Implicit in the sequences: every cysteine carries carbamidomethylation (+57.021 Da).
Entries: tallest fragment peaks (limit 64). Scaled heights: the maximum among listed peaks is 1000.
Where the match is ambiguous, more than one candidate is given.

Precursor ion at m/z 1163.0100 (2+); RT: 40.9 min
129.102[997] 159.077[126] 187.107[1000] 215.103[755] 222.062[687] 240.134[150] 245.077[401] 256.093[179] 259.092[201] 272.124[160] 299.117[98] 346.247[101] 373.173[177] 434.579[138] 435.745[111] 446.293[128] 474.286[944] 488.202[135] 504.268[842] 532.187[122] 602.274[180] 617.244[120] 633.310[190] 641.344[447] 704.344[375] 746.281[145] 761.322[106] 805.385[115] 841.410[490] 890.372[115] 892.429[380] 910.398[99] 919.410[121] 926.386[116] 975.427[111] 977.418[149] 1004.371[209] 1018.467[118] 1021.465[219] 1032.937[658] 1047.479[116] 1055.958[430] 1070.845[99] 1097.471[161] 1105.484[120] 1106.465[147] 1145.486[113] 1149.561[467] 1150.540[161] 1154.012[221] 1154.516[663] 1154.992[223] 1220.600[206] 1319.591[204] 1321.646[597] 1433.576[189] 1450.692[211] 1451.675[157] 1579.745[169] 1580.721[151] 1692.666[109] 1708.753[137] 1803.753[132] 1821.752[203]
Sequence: DVGTDEEEETAKESTAEKDEL
Probability: 99%
Modifications: none | Calculated mass: 2324.0027 Da | Error: +1.2 ppm | Bonds covered: 20 of 20 | Source protein: Endoplasmin (HSP90B1, P14625)
Assigned peaks:
int. GT	159.077
a2	187.107
b2	215.103
int. DE	245.077
int. EE	259.092
b3	272.124
b4	373.173
b5	488.202
y4	504.268
b6	617.244
y5	633.310
y6	704.344
b7	746.281
y7	805.385
y8	892.429
y16-H2O++	910.398
y16++	919.410
b18++	975.427
b9	1004.371
y9	1021.465
b19++	1032.937
y19++	1055.958
b20++	1097.471
y20++	1105.484
y10	1149.561
precursor-H2O++	1154.012
precursor-NH3++	1154.516
y11	1220.600
y12	1321.646
b13	1433.576
y13	1450.692
y14	1579.745
y15	1708.753
b17-H2O	1803.753
b17	1821.752

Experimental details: Sample organism: Homo sapiens. Precursor fragmentation: HCD.